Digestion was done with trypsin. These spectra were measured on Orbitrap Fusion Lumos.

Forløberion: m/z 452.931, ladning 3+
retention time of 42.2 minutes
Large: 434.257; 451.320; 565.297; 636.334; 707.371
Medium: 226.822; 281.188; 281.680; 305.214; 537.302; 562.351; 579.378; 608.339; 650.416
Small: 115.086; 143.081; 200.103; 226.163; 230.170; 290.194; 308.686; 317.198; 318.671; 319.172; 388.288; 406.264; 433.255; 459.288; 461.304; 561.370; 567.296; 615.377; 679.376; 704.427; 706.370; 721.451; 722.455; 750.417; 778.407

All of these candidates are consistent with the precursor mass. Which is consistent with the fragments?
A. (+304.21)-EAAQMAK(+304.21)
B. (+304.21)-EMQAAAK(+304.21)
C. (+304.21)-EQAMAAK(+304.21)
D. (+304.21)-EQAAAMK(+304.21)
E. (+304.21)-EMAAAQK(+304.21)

Option E: (+304.21)-EMAAAQK(+304.21).

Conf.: confident, 99%
Ions assigned: 115.086 [AA-CO internal] | 143.081 [AA internal] | 200.103 [AQ internal] | 226.163 [y1++] | 281.680 [y2-NH3++] | 290.194 [y2++] | 305.214 [intact tag] | 317.198 [y3-NH3++] | 406.264 [a1] | 434.257 [b1] | 451.320 [y1] | 537.302 [a2] | 561.370 [y2-H2O] | 562.351 [y2-NH3] | 565.297 [b2] | 579.378 [y2] | 608.339 [a3] | 636.334 [b3] | 650.416 [y3] | 679.376 [a4] | 704.427 [y4-NH3] | 707.371 [b4] | 721.451 [y4] | 750.417 [a5] | 778.407 [b5]